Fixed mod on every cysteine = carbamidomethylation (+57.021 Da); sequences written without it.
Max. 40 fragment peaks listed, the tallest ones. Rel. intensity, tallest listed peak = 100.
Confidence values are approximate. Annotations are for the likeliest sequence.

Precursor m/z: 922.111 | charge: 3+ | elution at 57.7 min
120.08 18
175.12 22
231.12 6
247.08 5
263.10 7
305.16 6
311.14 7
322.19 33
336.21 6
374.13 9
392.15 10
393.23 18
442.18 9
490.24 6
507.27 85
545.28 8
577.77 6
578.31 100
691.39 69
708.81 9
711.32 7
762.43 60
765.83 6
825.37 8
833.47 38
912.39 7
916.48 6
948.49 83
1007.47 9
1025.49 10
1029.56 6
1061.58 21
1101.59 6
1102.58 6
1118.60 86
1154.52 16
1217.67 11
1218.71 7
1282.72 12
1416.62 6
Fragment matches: y5 at 578.31, y11 at 1118.60, y4 at 507.27, y9 at 948.49, y6 at 691.39, y7 at 762.43, y8 at 833.47, y2 at 322.19, y1 at 175.12, y10 at 1061.58, y3 at 393.23, Imm-F at 120.08, b10 at 1154.52, y12 at 1217.67, b9 at 1025.49, internal-EFD at 392.15, b9-H2O at 1007.47, b12 2+ at 708.81, internal-EFD-H2O at 374.13, internal-FD at 263.10, b8 at 912.39, b6 at 711.32, b12 at 1416.62, y4-NH3 at 490.24, b10 2+ at 577.77, b3 at 336.21, y2-NH3 at 305.16, internal-MD at 247.08
Top candidate: VVHMDENSLEFDMVGIDAAIANAFR (confidence 99%)
Elemental formula: C120H186N32O39S2 | Calculated mass: 2763.2996 Da | Explained intensity: 90% | From protein: DNA-directed RNA polymerases I and III subunit RPAC1 (POLR1C, O15160) | Residues: 53-77 | Species: Homo sapiens | Precursor neutral mass: 2763.311 Da | Residues the ladder does not order: V1-H3, M4-E6, N7-S8, F11-D12

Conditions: Sample origin: Homo sapiens. Acquired with HCD fragmentation.